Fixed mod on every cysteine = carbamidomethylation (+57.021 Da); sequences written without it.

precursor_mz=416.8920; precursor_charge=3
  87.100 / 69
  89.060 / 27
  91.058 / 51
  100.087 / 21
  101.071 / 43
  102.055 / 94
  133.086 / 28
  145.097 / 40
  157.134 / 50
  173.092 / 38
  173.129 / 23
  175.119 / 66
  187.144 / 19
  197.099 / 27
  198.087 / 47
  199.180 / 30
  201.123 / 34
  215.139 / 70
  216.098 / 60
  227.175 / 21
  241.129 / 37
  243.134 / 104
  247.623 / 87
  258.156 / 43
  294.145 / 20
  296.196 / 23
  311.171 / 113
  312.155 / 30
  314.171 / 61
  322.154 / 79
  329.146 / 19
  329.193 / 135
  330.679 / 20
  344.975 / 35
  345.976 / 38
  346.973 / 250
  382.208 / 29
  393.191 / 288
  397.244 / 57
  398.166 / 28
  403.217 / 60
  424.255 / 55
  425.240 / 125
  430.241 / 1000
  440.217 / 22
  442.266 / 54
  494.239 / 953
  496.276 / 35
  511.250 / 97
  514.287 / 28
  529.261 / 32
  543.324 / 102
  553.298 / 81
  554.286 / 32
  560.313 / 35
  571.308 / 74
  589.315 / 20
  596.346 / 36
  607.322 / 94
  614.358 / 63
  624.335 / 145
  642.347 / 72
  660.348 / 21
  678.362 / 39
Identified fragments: y1 = 175.119 | y2 = 322.154 | y3 = 393.191 | y3++ = 197.099 | y4 = 494.239 | y4++ = 247.623 | y5 = 607.322 | y6 = 678.362 | b2 = 216.098 | b4 = 442.266 | b5 = 571.308 | b6 = 642.347 | y2-CH4SO = 258.156 | y3-CH4SO = 329.193 | y4-CH4SO = 430.241 | y5-CH4SO = 543.324 | y5-H2O = 589.315 | y6-H2O = 660.348 | y6-H2O++ = 330.679 | b2-H2O = 198.087 | b3-H2O = 311.171 | b3-NH3 = 312.155 | b4-H2O = 424.255 | b4-NH3 = 425.240 | b5-H2O = 553.298 | b5-NH3 = 554.286 | b6-H2O = 624.335 | a1 = 101.071 | a6 = 614.358 | TA-CO internal = 145.097 | TA internal = 173.092 | SI-CO internal = 173.129 | IT-CO internal = 187.144 | II-CO internal = 199.180 | SI internal = 201.123 | IT internal = 215.139 | II internal = 227.175 | IE internal = 243.134 | IEA internal = 314.171 | immonium E = 102.055
Candidate: QSIIEAITAM[Oxidation]R (confidence 99%)
Molecular formula: C52H93N15O18S
Theoretical neutral mass: 1247.6544 Da
Cleavages seen: 8 of 10
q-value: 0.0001
Precursor neutral mass: 1247.654 Da

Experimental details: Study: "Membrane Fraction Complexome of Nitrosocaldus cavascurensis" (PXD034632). Species of origin: Candidatus Nitrosocaldus cavascurensis. Experimental condition: material: cell membrane fraction; medium: freshwater medium with 1 mM ammonium chloride and 1 mM pyruvate; setting: bioreactor batch culture at 68 °C, pH 7.0; extract: n-dodecyl-beta-D-maltoside solubilized membrane proteins, blue-native PAGE gel bands. Proteolysis: trypsin. What were the spectra measured on? Q Exactive HF. Charge deconvolution was applied to those fragments whose charge was readable.